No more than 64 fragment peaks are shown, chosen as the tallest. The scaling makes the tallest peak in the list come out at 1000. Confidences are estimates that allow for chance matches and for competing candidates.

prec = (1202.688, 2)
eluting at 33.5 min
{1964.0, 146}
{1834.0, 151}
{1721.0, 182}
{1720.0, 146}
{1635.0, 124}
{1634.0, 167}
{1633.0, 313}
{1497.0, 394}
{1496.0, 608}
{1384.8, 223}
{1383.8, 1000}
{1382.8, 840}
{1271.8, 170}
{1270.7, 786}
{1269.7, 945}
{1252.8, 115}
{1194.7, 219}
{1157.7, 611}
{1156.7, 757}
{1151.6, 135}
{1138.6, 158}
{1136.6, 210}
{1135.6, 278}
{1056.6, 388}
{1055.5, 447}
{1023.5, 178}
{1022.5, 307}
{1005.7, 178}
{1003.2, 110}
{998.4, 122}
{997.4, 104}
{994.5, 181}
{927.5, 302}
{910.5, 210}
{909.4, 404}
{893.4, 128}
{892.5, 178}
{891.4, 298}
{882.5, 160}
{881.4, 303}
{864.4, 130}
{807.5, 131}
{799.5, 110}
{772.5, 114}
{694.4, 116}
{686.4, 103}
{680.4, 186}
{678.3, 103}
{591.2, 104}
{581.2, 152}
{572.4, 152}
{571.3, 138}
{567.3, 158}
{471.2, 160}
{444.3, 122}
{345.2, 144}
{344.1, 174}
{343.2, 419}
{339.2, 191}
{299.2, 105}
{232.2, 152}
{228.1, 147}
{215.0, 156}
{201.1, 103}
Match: TIQVENSHLILTGAGALNKVLGR 99%
Bond coverage: 17 of 22 | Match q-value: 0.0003 | Stretches of unproven order: T1-I2, V4-E5, G13-A14, G15-A16, G22-R23
Explained peaks:
{1964.0, 146} (?)
{1834.0, 151} (y18)
{1721.0, 182} (y17 M+1)
{1720.0, 146} (y17)
{1635.0, 124} (?)
{1634.0, 167} (y16 M+1)
{1633.0, 313} (y16)
{1497.0, 394} (y15 M+1)
{1496.0, 608} (y15)
{1384.8, 223} (?)
{1383.8, 1000} (?)
{1382.8, 840} (y14)
{1271.8, 170} (?)
{1270.7, 786} (y13 M+1)
{1269.7, 945} (y13)
{1252.8, 115} (y13-NH3)
{1194.7, 219} (parent-NH3++)
{1157.7, 611} (y12 M+1)
{1156.7, 757} (y12)
{1151.6, 135} (?)
{1138.6, 158} (y12-H2O)
{1136.6, 210} (b10 M+1)
{1135.6, 278} (b10)
{1056.6, 388} (?)
{1055.5, 447} (y11)
{1023.5, 178} (b9 M+1)
{1022.5, 307} (b9)
{1005.7, 178} (?)
{1003.2, 110} (?)
{998.4, 122} (?)
{997.4, 104} (?)
{994.5, 181} (a9)
{927.5, 302} (y9)
{910.5, 210} (?)
{909.4, 404} (b8)
{893.4, 128} (?)
{892.5, 178} (?)
{891.4, 298} (b8-H2O)
{882.5, 160} (?)
{881.4, 303} (a8)
{864.4, 130} (?)
{807.5, 131} (?)
{799.5, 110} (y7)
{772.5, 114} (b7)
{694.4, 116} (?)
{686.4, 103} (y6)
{680.4, 186} (?)
{678.3, 103} (?)
{591.2, 104} (?)
{581.2, 152} (?)
{572.4, 152} (y5)
{571.3, 138} (b5)
{567.3, 158} (?)
{471.2, 160} (?)
{444.3, 122} (y4)
{345.2, 144} (y3)
{344.1, 174} (?)
{343.2, 419} (b3)
{339.2, 191} (?)
{299.2, 105} (?)
{232.2, 152} (y2)
{228.1, 147} (?)
{215.0, 156} (b2)
{201.1, 103} (?)

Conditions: The biological material was derived from Homo sapiens. Experimental condition: strain: HEK293A; material: cells; genotype: co-transfected NTD-RRP1B and CTD-PP1g split TurboID; treatment: biotin labeling; time: 4 h biotin labeling; extract: streptavidin affinity purification, on-bead digestion. Digestion enzyme: trypsin. Peptides were fragmented with HCD and the spectra were recorded on LTQ Orbitrap. The fragment scans are low resolution (about ±0.5 m/z).